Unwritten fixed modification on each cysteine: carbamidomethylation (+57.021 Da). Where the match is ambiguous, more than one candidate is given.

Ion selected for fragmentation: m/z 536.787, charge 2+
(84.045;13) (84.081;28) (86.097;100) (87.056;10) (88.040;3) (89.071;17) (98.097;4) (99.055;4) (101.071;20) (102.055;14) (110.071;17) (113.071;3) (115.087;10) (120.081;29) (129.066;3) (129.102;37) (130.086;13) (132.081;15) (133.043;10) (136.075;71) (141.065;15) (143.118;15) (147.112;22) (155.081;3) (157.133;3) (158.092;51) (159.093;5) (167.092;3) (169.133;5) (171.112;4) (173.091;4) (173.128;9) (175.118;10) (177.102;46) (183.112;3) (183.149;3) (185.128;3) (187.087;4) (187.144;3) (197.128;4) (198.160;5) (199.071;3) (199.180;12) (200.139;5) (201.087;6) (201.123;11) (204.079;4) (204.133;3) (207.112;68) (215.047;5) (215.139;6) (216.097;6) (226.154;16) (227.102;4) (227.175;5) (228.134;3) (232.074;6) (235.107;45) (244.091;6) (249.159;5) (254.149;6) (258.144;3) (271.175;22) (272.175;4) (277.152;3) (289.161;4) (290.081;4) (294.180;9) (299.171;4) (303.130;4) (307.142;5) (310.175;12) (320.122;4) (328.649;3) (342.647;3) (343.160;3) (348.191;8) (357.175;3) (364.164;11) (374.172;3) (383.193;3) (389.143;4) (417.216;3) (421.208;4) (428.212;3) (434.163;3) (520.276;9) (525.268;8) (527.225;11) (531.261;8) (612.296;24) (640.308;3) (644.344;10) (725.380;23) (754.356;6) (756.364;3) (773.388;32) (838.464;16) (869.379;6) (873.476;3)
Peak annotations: 86.097 [imm. L/I], 136.075 [imm. Y], 207.112 [a2], 235.107 [b2], 129.102 [y1-H2O], 84.081 [imm. K-NH3], 612.296 [y5], 725.380 [y6], 147.112 [y1], 101.071 [imm. Q], 838.464 [y7], 84.045 [imm. Q-NH3], 130.086 [y1-NH3], 310.175 [y2], 348.191 [b3], 525.268 [y4], 303.130 [int SSQ], 421.208 [y3-NH3]
Sequences that fit:
1. AYLLSSQYK | firm
Molecular formula: C50H77N11O15; Calculated monoisotopic mass: 1071.5601 Da; Intensity explained: 44%; Taxon: Phaeodactylum tricornutum; Order not fixed by the main ion series: A1-Y2, S6-Q7

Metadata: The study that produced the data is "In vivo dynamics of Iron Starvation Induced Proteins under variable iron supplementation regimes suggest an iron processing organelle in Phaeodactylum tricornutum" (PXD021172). Sample species: Phaeodactylum tricornutum. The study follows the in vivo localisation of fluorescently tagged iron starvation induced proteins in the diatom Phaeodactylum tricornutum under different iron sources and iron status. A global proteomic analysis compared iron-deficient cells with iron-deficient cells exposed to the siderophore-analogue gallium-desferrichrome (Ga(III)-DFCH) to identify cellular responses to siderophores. The proteins underwent trypsin digestion. The data come from Q Exactive Plus.